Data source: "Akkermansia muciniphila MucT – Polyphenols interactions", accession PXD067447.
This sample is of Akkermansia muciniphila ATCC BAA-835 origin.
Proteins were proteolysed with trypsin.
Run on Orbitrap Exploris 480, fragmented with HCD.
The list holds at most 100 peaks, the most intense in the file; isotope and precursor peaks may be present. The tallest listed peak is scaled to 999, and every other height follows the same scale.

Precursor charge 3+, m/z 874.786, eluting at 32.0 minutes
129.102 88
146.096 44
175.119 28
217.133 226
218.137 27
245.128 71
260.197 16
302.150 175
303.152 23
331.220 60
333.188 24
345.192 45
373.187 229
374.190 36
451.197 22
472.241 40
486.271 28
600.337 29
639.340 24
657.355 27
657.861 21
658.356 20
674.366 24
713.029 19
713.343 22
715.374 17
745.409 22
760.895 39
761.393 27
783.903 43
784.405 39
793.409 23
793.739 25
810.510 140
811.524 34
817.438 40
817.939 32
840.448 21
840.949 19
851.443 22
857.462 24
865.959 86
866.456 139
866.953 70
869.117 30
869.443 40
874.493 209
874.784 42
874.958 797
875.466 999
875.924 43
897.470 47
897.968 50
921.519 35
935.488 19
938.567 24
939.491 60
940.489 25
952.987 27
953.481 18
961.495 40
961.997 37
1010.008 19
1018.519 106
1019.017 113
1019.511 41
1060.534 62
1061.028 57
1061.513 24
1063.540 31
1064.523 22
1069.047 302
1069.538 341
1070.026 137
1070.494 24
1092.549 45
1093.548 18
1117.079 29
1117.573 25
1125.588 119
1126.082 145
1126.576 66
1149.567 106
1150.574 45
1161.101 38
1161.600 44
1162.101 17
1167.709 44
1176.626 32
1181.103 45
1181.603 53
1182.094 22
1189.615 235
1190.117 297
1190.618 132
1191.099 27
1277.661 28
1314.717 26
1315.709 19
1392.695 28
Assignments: 175.119 y_1 +R; 331.220 y_2 +R; 1314.717 y_12; 715.374 y_13^2 +D; 783.903 y_14^2 +H; 840.448 y_15^2 +I; 897.470 y_16^2 +N; 961.495 y_17^2 +Q; 1018.519 y_18^2 +N; 1069.047 y_19^2 +T; 1125.588 y_20^2 +I; 1161.101 y_21^2 +A; 1189.615 y_22^2 +G; 793.409 y_22^3; 245.128 b_2 +[+26.0157]-AF; 302.150 b_3 +G; 373.187 b_4 +A; 486.271 b_5 +I; 952.987 y_17-NH3^2; 1010.008 y_18-NH3^2; 1060.534 y_19-NH3^2; 1117.079 y_20-NH3^2; 1181.103 y_22-NH3^2; 217.133 a_2; 345.192 a_4; 869.117 prec-NH3^3; 874.784 prec^3; 218.137 a_2+i; 303.152 b_3+i; 374.190 b_4+i; 784.405 y_14^2+i; 793.739 y_22^3+i; 840.949 y_15^2+i; 897.968 y_16^2+i; 953.481 y_17-NH3^2+i; 961.997 y_17^2+i; 1019.017 y_18^2+i; 1019.511 y_18^2+2i; 1061.028 y_19-NH3^2+i; 1117.573 y_20-NH3^2+i; 1126.082 y_20^2+i; 1126.576 y_20^2+2i; 1161.600 y_21^2+i; 1162.101 y_21^2+2i; 1181.603 y_22-NH3^2+i; 1190.117 y_22^2+i; 1190.618 y_22^2+2i; 1315.709 y_12+i
Interpretation: [+26.0157]-AFGAITNQNIHDALTAQGVEVDRR
Confidence: very likely
Next best: none found
Calculated mass: 2621.3310 Da
Backbone bonds with an ion: 13 of 23
Source protein: Large ribosomal subunit protein bL9 (rplI, B2URE5)
Location: 92-115
Neutral mass: 2621.336 Da
Order not shown by the fragments: A1-F2, A13-D22